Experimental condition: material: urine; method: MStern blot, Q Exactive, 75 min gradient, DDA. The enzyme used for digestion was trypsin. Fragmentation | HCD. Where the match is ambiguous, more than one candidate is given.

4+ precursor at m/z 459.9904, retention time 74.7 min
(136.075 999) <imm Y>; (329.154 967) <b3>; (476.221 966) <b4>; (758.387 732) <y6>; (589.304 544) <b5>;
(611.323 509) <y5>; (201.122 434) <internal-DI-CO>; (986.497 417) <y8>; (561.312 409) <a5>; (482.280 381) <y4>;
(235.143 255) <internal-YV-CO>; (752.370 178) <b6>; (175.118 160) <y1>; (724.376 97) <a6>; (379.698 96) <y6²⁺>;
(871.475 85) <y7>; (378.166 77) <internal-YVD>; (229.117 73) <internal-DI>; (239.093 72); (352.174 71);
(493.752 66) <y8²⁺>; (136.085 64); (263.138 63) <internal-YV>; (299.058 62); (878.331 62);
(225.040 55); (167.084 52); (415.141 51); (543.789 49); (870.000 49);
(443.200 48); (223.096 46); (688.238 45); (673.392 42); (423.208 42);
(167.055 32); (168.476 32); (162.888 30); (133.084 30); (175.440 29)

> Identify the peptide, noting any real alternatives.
{"RGDFIYVDIFEGHLR": 0.99}

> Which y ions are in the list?
y1, y4, y5, y6, y7 and y8.

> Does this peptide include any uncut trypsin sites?
The enzyme failed to cut after R1, giving a count of 1.

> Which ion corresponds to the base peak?
m/z 136.075 is assigned as imm Y, that is, the immonium ion of tyrosine.